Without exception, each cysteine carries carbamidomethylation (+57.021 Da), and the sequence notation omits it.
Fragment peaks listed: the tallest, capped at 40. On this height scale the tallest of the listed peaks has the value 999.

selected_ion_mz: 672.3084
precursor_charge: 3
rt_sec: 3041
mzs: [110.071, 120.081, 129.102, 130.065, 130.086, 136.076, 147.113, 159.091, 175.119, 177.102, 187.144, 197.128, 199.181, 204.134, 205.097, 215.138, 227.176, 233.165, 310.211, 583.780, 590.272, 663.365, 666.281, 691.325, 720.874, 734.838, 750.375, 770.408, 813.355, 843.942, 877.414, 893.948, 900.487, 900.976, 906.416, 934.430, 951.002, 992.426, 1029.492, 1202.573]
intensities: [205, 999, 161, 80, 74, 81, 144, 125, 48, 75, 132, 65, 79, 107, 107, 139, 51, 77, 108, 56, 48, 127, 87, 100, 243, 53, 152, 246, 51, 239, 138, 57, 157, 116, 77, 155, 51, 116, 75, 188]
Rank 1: FGGDGLHEPLDWTQEEGK
Confidence in the match: confident, 99%
Modified residues: none
Theoretical neutral mass: 2013.9068 Da
Share of listed intensity explained: 53%
Backbone bonds with an ion: 10 of 17
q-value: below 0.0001
Order not fixed by the main ion series: G3-L6, H7-E8, P9-L10, Q14-E16
Assigned peaks: imm H = 110.071, imm F = 120.081, y1-H2O = 129.102, y1-NH3 = 130.086, y1 = 147.113, imm W = 159.091, a2 = 177.102, y2 = 204.134, b2 = 205.097, y5 = 590.272, y6 = 691.325, y12++ = 734.838, b8 = 813.355, y7 = 877.414, y17++ = 934.430, y8 = 992.426, y10 = 1202.573

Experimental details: Species listed for the study: Homo sapiens and Mus musculus. The sample: strain: C57BL/6; material: cerebellum; genotype: wild type; extract: whole tissue lysate (8 M urea); method: Orbitrap Exploris 480. Enzyme used for proteolysis: trypsin. MS/MS fragmentation: HCD.